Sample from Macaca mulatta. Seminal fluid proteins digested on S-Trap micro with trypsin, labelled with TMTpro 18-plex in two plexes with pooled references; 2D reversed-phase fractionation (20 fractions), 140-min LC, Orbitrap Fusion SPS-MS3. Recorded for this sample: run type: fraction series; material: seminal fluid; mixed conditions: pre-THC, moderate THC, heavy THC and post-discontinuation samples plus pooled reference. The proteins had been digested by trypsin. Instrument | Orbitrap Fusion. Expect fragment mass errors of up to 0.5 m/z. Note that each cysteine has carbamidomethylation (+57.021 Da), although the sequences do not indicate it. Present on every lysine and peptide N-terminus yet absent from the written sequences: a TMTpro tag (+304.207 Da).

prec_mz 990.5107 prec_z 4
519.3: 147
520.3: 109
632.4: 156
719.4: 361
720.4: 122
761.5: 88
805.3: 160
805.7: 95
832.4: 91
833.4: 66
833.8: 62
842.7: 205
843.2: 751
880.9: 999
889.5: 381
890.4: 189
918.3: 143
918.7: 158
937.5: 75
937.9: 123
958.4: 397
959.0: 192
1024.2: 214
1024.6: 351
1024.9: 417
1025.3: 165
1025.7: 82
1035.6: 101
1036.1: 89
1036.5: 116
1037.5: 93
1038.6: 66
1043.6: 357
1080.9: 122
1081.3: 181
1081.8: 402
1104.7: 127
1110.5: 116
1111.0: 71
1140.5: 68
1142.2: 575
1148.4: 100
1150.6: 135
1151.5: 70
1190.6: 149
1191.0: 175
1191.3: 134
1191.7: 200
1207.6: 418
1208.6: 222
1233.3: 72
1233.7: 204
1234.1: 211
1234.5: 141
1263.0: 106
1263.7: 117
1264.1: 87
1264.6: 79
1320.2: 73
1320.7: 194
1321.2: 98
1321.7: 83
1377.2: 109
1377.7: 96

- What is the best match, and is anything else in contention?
  HQDILQPVAGPGHWNDPDMLLIGNFGLSLEQSR
Match probability: 99%

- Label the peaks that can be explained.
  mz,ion
880.9,b21+++
843.2,b20+++
1207.6,y11
889.5,y8
719.4,y6
1043.6,b26+++
1024.6,b25+++
1208.6,y11 isotope
1320.7,y12
890.4,y8 isotope
805.3,b19+++
632.4,y5
1190.6,y11-NH3 or b30+++
519.3,y4
1150.6,y10
720.4,y6 isotope
1263.7,b20++
1036.5,y9
1377.2,b22++
1035.6,b16++
1037.5,y9 isotope
832.4,y7
1320.2,b21++
1151.5,y10 isotope
833.8,y22+++

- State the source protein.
  Alpha-galactosidase (EGK_03105, G7N431), residues 244 to 276 (shared; other genes: 1).

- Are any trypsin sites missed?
  Zero missed sites.

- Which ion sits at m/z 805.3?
  Assignment for m/z 805.3: b19+++, i.e. the first 19 residues (HQDILQPVAGPGHWNDPDM), charge 3+.

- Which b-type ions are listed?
  b16, b19, b20, b21, b22, b25 and b26.